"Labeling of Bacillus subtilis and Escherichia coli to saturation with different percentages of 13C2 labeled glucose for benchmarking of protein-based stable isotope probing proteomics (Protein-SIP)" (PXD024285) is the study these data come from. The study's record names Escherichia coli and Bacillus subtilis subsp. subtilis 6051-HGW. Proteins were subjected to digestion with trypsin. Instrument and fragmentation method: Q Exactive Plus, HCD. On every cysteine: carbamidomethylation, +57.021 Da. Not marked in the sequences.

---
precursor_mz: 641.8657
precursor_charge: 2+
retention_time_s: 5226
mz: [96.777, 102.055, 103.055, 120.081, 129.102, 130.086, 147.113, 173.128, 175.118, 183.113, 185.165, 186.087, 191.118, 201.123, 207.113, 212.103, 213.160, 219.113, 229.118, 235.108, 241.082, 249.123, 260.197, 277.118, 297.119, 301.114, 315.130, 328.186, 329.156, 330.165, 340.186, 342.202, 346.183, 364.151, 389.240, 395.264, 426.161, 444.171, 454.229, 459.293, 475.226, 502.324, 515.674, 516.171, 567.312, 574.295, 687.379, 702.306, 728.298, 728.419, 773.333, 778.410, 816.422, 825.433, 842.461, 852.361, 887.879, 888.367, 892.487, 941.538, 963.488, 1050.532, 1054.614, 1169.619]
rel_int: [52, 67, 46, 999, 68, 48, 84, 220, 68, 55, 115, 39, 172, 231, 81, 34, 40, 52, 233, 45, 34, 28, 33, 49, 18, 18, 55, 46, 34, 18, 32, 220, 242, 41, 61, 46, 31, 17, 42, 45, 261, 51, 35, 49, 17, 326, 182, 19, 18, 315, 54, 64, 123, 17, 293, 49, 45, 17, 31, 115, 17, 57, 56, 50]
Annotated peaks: 147.113 y1 +K, 389.240 y3 +LE, 502.324 y4 +I, 728.419 y6 +PE, 842.461 y7 +N, 941.538 y8 +V, 1054.614 y9 +L, 229.118 b2 +ID, 342.202 b3 +L, 129.102 y1-H2O, 130.086 y1-NH3, 825.433 y7-NH3, 201.123 a2, 328.186 internal DLV, 340.186 internal PEI, 454.229 internal NPEI, 102.055 immonium E
Candidate sequences:
1. IDLVNPEILEK, confident
Chemical formula: C58H99N13O19 | Intensity explained: 32% | Species: Bacillus subtilis | Order not fixed by the main ion series: I1-D2, P6-E7, L9-E10
Another precursor seems to contribute: SLEEGQEVSFEIVEGNR [z=3] - 175.118 y1, 330.165 b3, 346.183 y3, 475.226 y4, 574.295 y5, 687.379 y6, 773.333 b7, 816.422 y7, 963.488 y8